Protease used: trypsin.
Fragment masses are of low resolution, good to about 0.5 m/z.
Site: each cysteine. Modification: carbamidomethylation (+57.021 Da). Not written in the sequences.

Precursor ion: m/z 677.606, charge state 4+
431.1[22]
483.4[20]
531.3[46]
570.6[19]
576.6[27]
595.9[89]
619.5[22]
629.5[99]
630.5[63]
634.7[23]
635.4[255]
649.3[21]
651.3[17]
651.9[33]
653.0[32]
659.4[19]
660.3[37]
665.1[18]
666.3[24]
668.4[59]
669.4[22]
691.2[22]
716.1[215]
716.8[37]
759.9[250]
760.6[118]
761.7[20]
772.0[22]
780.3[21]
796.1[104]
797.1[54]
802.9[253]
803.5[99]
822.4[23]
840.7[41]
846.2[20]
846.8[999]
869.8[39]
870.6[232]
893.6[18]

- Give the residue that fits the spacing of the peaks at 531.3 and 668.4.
  Measured gap 137.1 versus residue mass 137.1: a match to histidine (H).

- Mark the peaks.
  * 531.3 = y_5
* 668.4 = y_6
* 796.1 = y_15^2
* 595.9 = y_17^3
* 629.5 = y_18^3
* 716.1 = y_20^3
* 759.9 = y_21^3
* 802.9 = y_22^3
* 846.8 = y_23^3
* 431.1 = b_4
* 822.4 = b_7
* 669.4 = y_6 isotope

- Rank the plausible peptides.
  * VAMEMLFTGHPITAQDALLHGLVSR 0.99

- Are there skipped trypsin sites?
  There are none.

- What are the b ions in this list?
  b4 and b7.